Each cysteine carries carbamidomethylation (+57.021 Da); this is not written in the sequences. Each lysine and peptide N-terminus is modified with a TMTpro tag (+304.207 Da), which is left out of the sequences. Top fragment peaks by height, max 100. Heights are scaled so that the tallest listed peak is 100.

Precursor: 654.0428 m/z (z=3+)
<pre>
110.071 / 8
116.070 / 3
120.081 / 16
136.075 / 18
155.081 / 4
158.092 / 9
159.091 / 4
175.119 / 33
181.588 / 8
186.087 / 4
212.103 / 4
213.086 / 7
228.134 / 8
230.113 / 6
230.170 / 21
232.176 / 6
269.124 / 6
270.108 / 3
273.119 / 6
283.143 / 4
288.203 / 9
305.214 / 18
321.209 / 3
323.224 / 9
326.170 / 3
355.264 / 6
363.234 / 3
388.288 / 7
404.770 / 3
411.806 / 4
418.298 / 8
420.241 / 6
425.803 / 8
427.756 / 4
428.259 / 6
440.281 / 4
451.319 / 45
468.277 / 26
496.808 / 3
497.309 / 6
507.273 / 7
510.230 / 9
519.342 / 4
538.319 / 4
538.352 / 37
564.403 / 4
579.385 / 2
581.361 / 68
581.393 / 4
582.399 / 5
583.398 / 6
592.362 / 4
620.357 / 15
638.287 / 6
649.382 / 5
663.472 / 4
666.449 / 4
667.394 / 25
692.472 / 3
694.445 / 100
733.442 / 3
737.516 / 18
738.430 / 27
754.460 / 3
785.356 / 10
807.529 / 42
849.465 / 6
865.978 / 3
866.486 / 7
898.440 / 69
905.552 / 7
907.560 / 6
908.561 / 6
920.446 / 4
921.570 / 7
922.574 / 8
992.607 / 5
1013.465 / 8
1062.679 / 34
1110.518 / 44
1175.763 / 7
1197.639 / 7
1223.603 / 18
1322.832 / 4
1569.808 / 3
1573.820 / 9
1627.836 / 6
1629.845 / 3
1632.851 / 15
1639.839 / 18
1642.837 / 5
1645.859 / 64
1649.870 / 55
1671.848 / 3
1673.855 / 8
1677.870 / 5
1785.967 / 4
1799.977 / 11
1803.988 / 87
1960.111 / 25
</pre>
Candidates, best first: {"KLPDIFQGYDR": "near certain"}
Chemical formula: C78[13C]14H144N18[15N]4O24 | Precursor error: -0.5 ppm | Share of listed intensity explained: 27% | Cleavages seen: 9 of 10 | Protein: Protein FAM91A1 (Fam91a1, Q3UVG3) | Location: 559-569 | Observed mass: 1959.107 Da | Order not shown by the fragments: Y9-D10
Ions assigned: 175.119 is y(1); 510.230 is y(4); 638.287 is y(5); 785.356 is y(6); 898.440 is y(7); 1013.465 is y(8); 1110.518 is y(9); 1223.603 is y(10); 737.516 is b(1); 425.803 is b(2)^2+; 1062.679 is b(4); 1175.763 is b(5); 1322.832 is b(6); 754.460 is b(8)^2+; 158.092 is y(1)-17; 273.119 is y(2)-17; 579.385 is b(5)-18^2+; 1960.111 is precursor; 326.170 is internal LPD; 120.081 is immonium F; 136.075 is immonium Y; 305.214 is tag ion
Likely also present: YLILNATQAESK/3 at m/z 653.72, with 451.319 is y(1); 538.352 is y(2); 581.361 is b(2); 667.394 is y(3); 694.445 is b(3); 738.430 is y(4); 807.529 is b(4); 866.486 is y(5); 921.570 is b(5); 992.607 is b(6)

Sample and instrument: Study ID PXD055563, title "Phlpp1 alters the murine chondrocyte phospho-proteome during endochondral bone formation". Source organism: Mus musculus. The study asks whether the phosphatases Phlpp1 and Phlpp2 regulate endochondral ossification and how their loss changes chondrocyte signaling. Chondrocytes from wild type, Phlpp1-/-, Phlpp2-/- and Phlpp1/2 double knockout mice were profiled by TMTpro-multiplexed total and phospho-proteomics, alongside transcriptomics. Sample details: material: chondrocytes; extract: total protein (unenriched); fraction: 05. Digest: trypsin. What were the spectra measured on? Orbitrap Fusion Lumos.